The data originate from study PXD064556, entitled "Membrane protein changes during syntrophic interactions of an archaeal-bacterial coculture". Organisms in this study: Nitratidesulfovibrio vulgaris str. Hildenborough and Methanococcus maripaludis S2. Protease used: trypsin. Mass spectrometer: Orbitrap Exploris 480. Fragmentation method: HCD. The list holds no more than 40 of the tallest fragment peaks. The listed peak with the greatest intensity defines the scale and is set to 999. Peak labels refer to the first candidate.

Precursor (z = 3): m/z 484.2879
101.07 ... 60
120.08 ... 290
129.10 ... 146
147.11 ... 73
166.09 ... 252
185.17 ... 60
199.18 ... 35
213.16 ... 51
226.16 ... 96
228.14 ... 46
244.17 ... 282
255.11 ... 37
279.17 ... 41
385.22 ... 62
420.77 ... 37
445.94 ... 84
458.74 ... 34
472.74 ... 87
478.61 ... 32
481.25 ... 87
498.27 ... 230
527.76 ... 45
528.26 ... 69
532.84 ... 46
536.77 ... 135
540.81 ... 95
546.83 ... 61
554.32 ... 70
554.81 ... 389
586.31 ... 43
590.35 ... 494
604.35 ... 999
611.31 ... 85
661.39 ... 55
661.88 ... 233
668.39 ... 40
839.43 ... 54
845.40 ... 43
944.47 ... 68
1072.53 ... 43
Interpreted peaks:
147.11,y1
244.17,y2
420.77,y7++
445.94,y11+++
385.22,b3
611.31,b5
839.43,b7
498.27,b8++
554.81,b9++
604.35,b10++
129.10,y1-H2O
226.16,y2-H2O
255.11,b2-NH3
478.61,precursor-NH3+++
185.17,int. LV-CO
213.16,int. LV
Candidates:
1. DRLPEIDRLVPK	confident
Theoretical neutral mass: 1449.8304 Da; Matched intensity: 52%; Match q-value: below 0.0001; From protein: Alcohol dehydrogenase, iron-containing (DVU_2201, Q729Z6); Location: 17-28; Precursor neutral mass: 1449.842 Da; Residues the ladder does not order: R2-L3, P4-E5, I6-D7